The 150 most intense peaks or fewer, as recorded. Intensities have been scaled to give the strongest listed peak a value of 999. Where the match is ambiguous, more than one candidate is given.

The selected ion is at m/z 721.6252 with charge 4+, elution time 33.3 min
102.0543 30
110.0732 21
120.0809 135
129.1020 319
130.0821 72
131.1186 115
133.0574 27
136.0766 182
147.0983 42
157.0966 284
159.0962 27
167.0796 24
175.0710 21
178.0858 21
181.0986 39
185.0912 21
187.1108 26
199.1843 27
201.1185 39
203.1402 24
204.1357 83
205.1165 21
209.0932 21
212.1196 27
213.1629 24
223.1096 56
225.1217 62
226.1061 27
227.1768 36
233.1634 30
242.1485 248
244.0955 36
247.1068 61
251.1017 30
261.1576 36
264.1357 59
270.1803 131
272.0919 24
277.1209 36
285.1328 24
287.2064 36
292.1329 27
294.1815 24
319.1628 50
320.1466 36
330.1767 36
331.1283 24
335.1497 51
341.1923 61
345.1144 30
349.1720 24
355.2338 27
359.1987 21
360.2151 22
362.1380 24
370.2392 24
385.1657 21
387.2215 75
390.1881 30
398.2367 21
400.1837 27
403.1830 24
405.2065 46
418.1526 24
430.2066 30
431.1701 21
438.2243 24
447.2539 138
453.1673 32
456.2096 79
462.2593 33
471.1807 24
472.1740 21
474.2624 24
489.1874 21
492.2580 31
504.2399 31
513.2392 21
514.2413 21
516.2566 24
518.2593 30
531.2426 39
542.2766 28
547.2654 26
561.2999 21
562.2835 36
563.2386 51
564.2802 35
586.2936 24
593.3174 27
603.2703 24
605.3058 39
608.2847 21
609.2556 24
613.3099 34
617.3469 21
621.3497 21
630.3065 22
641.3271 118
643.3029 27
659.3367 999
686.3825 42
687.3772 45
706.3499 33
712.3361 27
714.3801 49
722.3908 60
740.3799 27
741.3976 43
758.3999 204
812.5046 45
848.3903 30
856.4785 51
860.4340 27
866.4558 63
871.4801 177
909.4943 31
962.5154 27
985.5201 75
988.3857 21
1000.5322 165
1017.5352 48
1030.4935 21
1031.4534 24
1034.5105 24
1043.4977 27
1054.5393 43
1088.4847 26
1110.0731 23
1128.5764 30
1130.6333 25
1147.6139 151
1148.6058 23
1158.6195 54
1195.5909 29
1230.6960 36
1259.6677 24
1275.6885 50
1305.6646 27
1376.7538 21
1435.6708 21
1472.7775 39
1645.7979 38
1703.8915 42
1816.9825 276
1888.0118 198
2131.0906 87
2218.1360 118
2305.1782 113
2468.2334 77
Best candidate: GVLQYSSDQALTPFTKFEIVPDKDGK - very strong, 99%
Formula: C131H203N31O42; Precursor error: +0.5 ppm; Matched intensity: 58%; Bond coverage: 16 of 25
Peak assignments:
204.14 y2
319.16 y3
447.25 y4
562.28 y5
659.34 y6
330.18 y6(2+)
758.40 y7
871.48 y8
1000.53 y9
1147.61 y10
1275.69 y11
1376.75 y12
1017.54 y18(2+)
157.10 b2
270.18 b3
398.24 b4
561.30 b5
187.11 y2-17
641.33 y6-18
740.38 y7-18
492.26 y9-17(2+)
1703.89 y15-18
1816.98 y16-18
909.49 y16-17(2+)
1888.01 y17-18
2131.09 y19-18
2218.14 y20-18
1110.07 y20-17(2+)
2468.23 y22-18
860.43 b16-17(2+)
1054.54 b19-18(2+)
2305.18 b21-17
129.10 a2
175.07 SS internal
223.11 YS-28 internal
242.15 LQ internal
251.10 YS internal
456.21 PDKD internal
102.05 imm(E)
120.08 imm(F)
136.08 imm(Y)

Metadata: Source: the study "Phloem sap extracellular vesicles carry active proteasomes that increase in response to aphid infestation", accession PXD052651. Sample origin: Cucumis melo var. momordica. Recorded for this sample: material: phloem sap extracellular vesicles. The peptides come from proteins digested with trypsin. Spectra were acquired on TripleTOF 5600.